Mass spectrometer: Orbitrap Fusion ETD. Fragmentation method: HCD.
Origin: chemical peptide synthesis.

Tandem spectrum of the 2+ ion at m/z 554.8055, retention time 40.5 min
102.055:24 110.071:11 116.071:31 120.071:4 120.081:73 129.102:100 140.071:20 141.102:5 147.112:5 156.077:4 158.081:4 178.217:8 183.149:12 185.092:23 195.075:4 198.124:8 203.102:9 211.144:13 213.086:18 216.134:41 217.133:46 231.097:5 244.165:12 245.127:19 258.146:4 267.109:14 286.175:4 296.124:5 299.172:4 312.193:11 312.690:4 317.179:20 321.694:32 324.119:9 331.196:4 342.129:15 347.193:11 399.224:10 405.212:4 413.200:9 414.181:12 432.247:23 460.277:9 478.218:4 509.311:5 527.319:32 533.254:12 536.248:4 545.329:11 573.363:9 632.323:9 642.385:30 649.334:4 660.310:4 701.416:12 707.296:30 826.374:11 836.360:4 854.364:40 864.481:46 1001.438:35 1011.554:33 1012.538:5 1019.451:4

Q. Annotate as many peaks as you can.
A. y1-H2O+ = 129.10, imm(F) = 120.08, y7+ = 864.48, a2+ = 217.13, y8+ = 1011.55, imm(E) = 102.06, b2+ = 245.13, y6+ = 701.42, y3+ = 347.19, y4+ = 460.28, y5+ = 573.36, y1+ = 147.11, int. YQL = 405.21, b4+ = 536.25, y2-H2O+ = 258.15, b5+ = 649.33

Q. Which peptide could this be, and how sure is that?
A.
1. PFYQLLAEK (prob. 0.99)

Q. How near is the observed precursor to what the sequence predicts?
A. The theoretical m/z is 554.8055, which gives an error of 0.0 ppm.

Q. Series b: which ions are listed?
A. b2, b4 and b5.